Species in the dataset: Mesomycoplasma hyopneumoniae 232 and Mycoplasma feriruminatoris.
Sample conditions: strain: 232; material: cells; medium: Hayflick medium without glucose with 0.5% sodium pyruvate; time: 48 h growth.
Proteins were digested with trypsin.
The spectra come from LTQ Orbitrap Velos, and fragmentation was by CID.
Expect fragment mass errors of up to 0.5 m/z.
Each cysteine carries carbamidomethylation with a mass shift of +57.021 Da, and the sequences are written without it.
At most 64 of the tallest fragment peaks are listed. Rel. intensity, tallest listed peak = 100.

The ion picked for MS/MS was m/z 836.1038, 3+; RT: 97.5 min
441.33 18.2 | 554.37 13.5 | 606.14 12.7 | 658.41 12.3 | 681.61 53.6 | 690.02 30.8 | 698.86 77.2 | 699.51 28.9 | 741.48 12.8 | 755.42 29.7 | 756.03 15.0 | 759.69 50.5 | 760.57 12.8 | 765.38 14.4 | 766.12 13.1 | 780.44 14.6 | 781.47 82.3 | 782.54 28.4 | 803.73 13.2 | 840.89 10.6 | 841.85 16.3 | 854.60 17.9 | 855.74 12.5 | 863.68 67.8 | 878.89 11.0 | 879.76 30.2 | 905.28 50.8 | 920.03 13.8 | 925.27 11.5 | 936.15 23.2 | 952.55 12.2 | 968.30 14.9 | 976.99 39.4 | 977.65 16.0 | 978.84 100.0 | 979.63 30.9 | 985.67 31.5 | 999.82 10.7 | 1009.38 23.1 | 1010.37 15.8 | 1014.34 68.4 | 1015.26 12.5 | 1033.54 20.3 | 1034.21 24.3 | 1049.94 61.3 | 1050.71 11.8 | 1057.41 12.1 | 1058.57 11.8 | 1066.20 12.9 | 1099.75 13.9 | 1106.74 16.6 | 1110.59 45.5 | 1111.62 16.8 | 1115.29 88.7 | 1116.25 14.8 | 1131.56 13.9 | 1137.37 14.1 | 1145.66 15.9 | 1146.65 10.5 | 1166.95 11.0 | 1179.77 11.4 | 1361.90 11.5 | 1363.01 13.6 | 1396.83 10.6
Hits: {"(pyro)-QSEILNISEIPAENPTETPIISK": 0.90}
Mods: cyclisation to pyroglutamate on the N-terminus; Molecular formula: C110H180N26O40; Calculated mass: 2505.2850 Da; Cleavages seen: 10 of 22; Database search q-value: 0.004; Measured neutral mass: 2505.290 Da; Stretches of unproven order: Q1-I4, S8-E9, P11-E13, P15-E17, T18-I21, S22-K23
Labelled peaks:
441.33 18.2 "b4" | 554.37 13.5 "b5" | 606.14 12.7 "?" | 658.41 12.3 "y6" | 681.61 53.6 "?" | 690.02 30.8 "?" | 698.86 77.2 "y13^2+" | 699.51 28.9 "?" | 741.48 12.8 "?" | 755.42 29.7 "y14^2+" | 756.03 15.0 "?" | 759.69 50.5 "?" | 760.57 12.8 "?" | 765.38 14.4 "?" | 766.12 13.1 "?" | 780.44 14.6 "?" | 781.47 82.3 "b7" | 782.54 28.4 "b7 isotope" | 803.73 13.2 "?" | 840.89 10.6 "?" | 841.85 16.3 "?" | 854.60 17.9 "?" | 855.74 12.5 "?" | 863.68 67.8 "y16^2+" | 878.89 11.0 "?" | 879.76 30.2 "?" | 905.28 50.8 "?" | 920.03 13.8 "y17^2+" | 925.27 11.5 "b17^2+" | 936.15 23.2 "?" | 952.55 12.2 "?" | 968.30 14.9 "?" | 976.99 39.4 "y18^2+" | 977.65 16.0 "?" | 978.84 100.0 "?" | 979.63 30.9 "?" | 985.67 31.5 "y9" | 999.82 10.7 "?" | 1009.38 23.1 "?" | 1010.37 15.8 "?" | 1014.34 68.4 "?" | 1015.26 12.5 "?" | 1033.54 20.3 "y19^2+" | 1034.21 24.3 "?" | 1049.94 61.3 "?" | 1050.71 11.8 "?" | 1057.41 12.1 "?" | 1058.57 11.8 "?" | 1066.20 12.9 "?" | 1099.75 13.9 "y10" | 1106.74 16.6 "?" | 1110.59 45.5 "b10" | 1111.62 16.8 "b10 isotope" | 1115.29 88.7 "?" | 1116.25 14.8 "?" | 1131.56 13.9 "?" | 1137.37 14.1 "b21^2+" | 1145.66 15.9 "?" | 1146.65 10.5 "?" | 1166.95 11.0 "?" | 1179.77 11.4 "?" | 1361.90 11.5 "?" | 1363.01 13.6 "?" | 1396.83 10.6 "y13"